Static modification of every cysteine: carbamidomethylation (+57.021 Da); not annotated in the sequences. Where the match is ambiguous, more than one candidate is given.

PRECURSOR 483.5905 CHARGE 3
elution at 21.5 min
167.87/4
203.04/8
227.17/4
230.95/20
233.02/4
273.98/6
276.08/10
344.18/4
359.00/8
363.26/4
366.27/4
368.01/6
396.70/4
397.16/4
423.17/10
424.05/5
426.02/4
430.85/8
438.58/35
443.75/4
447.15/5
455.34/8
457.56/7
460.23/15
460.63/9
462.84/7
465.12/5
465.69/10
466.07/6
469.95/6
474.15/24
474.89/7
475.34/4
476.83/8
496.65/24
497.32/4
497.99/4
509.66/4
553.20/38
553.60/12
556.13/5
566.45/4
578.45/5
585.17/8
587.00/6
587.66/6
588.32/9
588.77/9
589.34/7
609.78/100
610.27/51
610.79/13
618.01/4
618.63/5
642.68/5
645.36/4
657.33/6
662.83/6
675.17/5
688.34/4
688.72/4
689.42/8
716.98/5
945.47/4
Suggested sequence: TELLVTGTKDN(deam)TR
Confidence: high, 95%
Modifications: deamidation on N11 | Error: -1.5 ppm | Intensity explained: 33% | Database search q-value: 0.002 | Protein: PRIT domain-containing protein (A0AAU7BBB6) | Residues the ladder does not order: T1-E2, V5-T6, G7-N11, T12-R13
Fragment annotation:
ion	m/z
a2	203.04
b2	230.95
y2	276.08
b3	344.18
y7++	396.70
y9++	496.65
y10++	553.20
y11++	609.78
b6	657.33

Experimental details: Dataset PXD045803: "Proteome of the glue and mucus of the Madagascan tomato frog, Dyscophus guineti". Organism: Dyscophus guineti. Sample details: time: adult. The digesting enzyme was trypsin. The experiment used Q Exactive as its mass spectrometer. Fragment m/z values are accurate only to about 0.5.